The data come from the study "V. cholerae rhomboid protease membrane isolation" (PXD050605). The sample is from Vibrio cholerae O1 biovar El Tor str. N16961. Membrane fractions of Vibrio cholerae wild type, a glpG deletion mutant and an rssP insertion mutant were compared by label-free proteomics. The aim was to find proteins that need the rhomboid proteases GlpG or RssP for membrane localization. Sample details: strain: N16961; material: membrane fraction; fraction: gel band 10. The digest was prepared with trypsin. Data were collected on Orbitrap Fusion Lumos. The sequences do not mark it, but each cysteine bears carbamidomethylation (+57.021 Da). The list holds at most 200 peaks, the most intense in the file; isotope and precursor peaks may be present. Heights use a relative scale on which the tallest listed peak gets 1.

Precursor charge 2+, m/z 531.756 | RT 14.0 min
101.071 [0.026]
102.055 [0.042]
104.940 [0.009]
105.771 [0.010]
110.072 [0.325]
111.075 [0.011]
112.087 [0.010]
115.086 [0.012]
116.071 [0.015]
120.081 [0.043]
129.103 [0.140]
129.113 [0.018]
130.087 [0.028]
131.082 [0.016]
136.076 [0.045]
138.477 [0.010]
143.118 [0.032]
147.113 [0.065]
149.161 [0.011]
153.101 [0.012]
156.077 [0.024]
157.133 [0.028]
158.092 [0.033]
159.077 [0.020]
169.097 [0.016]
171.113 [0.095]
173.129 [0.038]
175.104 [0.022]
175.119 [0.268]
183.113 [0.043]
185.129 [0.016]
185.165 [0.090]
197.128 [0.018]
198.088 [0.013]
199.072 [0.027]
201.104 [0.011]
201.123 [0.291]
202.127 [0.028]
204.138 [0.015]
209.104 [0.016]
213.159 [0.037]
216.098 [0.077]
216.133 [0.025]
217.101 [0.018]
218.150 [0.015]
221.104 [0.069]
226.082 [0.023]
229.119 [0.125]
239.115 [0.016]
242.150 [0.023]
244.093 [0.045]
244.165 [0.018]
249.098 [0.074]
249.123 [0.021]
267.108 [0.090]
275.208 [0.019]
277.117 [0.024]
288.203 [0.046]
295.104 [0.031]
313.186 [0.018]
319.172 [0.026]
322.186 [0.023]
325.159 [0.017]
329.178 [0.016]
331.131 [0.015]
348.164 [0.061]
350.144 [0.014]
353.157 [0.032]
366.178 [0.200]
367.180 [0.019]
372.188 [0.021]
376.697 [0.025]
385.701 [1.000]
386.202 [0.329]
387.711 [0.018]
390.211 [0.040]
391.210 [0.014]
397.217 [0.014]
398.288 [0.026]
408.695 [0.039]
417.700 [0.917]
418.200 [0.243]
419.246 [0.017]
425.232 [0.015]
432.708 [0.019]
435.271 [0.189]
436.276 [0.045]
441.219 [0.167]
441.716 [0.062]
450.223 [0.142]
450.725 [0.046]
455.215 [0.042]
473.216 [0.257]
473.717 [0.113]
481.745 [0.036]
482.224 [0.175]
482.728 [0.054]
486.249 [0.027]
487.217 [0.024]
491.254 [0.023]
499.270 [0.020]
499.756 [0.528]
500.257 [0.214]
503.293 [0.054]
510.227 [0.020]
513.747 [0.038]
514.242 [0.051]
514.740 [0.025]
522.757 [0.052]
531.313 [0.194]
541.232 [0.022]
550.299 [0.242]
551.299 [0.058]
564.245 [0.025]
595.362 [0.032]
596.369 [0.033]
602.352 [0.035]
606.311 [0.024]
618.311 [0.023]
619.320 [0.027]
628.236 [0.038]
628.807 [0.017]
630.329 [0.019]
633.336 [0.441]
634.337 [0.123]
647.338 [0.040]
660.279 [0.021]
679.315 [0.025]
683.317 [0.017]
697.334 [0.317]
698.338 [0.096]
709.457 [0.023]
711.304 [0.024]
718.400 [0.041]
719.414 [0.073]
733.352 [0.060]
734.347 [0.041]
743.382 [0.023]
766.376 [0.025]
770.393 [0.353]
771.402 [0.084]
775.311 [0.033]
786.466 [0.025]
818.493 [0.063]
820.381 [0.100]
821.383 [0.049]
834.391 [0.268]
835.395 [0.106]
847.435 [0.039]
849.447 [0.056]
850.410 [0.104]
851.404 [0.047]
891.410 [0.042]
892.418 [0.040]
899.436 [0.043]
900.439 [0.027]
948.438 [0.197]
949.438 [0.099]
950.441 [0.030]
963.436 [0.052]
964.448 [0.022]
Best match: VEHM[+15.9949]DFIR
Confidence in the match: confident
Modified residues: oxidation on M4 | Elemental formula: C46H71N13O14S | Matched intensity: 67%
Interpreted peaks: immonium E at 102.055; immonium H at 110.072; immonium H isotope at 111.075; immonium R-NH3 at 112.087; immonium F at 120.081; immonium R at 129.113; y1-NH3 at 158.092; y1 at 175.119; a2 at 201.123; a2 isotope at 202.127; b2 at 229.119; int. EH-CO at 239.115; int. EH-H2O at 249.098; int. EH at 267.108; y2 at 288.203; b3-H2O at 348.164; b3 at 366.178; b3 isotope at 367.180; y6-CH4SO(2+) at 385.701; y6-CH4SO(2+) isotope at 386.202; y6-H2O(2+) at 408.695; y6(2+) at 417.700; y6(2+) isotope at 418.200; y3 at 435.271; y3 isotope at 436.276; y7-CH4SO(2+) at 450.223; y7-CH4SO(2+) isotope at 450.725; y7-H2O(2+) at 473.216; y7-H2O(2+) isotope at 473.717; y7(2+) at 482.224; y7(2+) isotope at 482.728; precursor-CH4SO(2+) at 499.756; precursor-CH4SO(2+) isotope at 500.257; y4 at 550.299; y4 isotope at 551.299; b5-CH4SO at 564.245; b5 at 628.236; y5-CH4SO at 633.336; y5-CH4SO isotope at 634.337; y5 at 697.334; y5 isotope at 698.338; y6-CH4SO at 770.393; y6-CH4SO isotope at 771.402; b6 at 775.311; y6 at 834.391; y6 isotope at 835.395; y7-CH4SO at 899.436; y7-CH4SO isotope at 900.439; y7 at 963.436; y7 isotope at 964.448